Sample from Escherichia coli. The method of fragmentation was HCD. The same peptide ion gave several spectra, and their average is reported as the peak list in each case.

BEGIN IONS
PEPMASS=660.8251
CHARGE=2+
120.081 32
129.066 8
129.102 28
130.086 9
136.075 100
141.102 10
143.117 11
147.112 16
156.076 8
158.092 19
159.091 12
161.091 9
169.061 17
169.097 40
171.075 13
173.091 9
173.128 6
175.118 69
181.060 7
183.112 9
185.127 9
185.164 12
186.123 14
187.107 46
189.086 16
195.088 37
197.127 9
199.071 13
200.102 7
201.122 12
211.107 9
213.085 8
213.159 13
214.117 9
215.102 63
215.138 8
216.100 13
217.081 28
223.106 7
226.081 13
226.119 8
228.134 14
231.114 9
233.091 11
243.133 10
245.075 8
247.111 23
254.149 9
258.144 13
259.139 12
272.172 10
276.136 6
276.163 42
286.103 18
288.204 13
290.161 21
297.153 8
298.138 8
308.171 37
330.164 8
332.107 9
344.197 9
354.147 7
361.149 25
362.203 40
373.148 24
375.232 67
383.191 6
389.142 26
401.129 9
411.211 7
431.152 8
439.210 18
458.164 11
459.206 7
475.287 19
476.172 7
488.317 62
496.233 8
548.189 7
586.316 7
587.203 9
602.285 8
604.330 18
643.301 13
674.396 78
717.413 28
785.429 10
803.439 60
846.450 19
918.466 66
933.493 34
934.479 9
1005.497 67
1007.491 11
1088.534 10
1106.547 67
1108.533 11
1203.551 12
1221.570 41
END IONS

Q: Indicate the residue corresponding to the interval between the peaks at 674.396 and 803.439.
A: Here the gap is 129.043, a match for glutamate (E) with its residue mass of 129.043.

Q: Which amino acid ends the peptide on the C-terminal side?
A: It is arginine (R).

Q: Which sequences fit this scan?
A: VDTSDEWIVTR
Posterior probability: 99%

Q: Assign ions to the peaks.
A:
175.118 y(1) +R
276.163 y(2) +T
375.232 y(3) +V
488.317 y(4) +I
674.396 y(5) +W
803.439 y(6) +E
918.466 y(7) +D
1005.497 y(8) +S
1106.547 y(9) +T
1221.570 y(10) +D
215.102 b(2) +VD
158.092 y(1)-NH3
259.139 y(2)-NH3
785.429 y(6)-H2O
1088.534 y(9)-H2O
1203.551 y(10)-H2O
602.285 y(10)-H2O(2+)
298.138 b(3)-H2O
187.107 a(2)
161.091 int(TS-CO)
171.075 int(TS-H2O)
173.128 int(VT-CO)
183.112 int(VT-H2O)
185.164 int(IV-CO)
189.086 int(TS)
199.071 int(DT-H2O)
201.122 int(VT)
213.159 int(IV)
217.081 int(DT)
245.075 int(DE)
332.107 int(SDE)
431.152 int(DEW)
159.091 immonium W

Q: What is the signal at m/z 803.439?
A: The identity of the m/z 803.439 peak is y(6): the last 6 residues (EWIVTR), charge 1+.

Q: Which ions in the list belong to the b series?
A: b2.